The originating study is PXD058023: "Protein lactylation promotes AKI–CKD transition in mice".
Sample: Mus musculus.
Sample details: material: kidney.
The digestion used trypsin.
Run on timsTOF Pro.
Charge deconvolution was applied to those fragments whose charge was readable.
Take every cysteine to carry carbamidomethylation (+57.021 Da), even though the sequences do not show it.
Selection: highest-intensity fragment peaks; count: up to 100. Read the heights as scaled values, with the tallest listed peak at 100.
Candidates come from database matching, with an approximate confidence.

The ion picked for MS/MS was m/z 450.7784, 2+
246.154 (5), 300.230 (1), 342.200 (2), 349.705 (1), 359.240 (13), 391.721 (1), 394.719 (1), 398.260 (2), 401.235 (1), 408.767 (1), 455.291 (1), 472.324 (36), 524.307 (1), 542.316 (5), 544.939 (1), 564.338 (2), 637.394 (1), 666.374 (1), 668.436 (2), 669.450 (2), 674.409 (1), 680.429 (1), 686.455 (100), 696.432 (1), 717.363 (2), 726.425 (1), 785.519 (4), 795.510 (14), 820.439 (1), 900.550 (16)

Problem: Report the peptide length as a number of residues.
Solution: 7 residues.

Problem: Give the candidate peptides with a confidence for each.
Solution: DVK(+86.04)LLAR [probable, 90%]

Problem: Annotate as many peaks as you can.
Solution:
y2	246.154
y3	359.240
y4	472.324
y5	686.455
y6	785.519
b4	542.316
b6	726.425
y4-NH3	455.291
b4-H2O	524.307
b5-H2O	637.394
a3	401.235
parent	900.550

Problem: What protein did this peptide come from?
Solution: Centromere protein S (Cenps, Q9D084), residues 80 to 86; number of other genes with the same peptide: 1.